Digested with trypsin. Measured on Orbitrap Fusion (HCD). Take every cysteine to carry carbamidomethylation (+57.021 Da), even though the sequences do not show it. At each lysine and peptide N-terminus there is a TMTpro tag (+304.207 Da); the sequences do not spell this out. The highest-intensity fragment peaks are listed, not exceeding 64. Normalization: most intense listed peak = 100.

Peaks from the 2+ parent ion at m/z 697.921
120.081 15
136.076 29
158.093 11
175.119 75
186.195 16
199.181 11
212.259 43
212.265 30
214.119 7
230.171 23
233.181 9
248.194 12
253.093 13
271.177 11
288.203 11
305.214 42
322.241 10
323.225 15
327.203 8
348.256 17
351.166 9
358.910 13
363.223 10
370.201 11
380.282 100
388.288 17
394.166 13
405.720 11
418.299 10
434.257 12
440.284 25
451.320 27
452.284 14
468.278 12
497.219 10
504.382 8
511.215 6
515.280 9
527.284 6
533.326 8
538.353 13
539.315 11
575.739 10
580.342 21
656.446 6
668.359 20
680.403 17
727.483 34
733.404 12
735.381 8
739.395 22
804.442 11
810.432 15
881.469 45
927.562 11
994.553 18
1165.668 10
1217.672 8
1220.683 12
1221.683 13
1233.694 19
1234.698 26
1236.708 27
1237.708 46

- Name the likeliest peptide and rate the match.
  YAEAAALLIR
Conf.: secure, 99%

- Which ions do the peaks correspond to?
  175.119 [y1], 881.469 [b6], 305.214 [tag ion], 727.483 [y7], 136.076 [imm Y], 440.284 [a1], 739.395 [b4], 668.359 [b3], 994.553 [b7], 810.432 [b5], 468.278 [b1], 271.177 [y2-NH3], 288.203 [y2], 927.562 [y9], 539.315 [b2], 158.093 [y1-NH3], 327.203 [internal AAAL], 214.119 [internal AAA], 656.446 [y6]

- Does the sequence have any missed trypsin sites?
  Missed cleavages: none.